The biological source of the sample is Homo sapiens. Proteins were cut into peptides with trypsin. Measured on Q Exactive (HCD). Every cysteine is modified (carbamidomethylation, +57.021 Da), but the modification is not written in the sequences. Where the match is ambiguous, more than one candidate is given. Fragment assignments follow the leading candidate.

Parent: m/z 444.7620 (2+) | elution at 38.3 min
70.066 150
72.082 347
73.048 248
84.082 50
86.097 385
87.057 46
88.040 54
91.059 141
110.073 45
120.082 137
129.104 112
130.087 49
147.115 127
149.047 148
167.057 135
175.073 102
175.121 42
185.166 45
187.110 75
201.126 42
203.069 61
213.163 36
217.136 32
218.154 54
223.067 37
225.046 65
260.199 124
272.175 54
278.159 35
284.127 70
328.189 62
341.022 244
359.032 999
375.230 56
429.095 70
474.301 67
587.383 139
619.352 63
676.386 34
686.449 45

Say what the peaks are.
147.115: y1, 260.199: y2, 375.230: y3, 474.301: y4, 587.383: y5, 686.449: y6, 203.069: b2, 129.104: y1-H2O, 130.087: y1-NH3, 284.127: b3-H2O, 88.040: a1, 175.073: a2, 328.189: int LVD, 72.082: immonium V, 84.082: immonium K-NH3, 86.097: immonium L/I

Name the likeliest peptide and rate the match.
DSVLVDIK
Match probability: 99%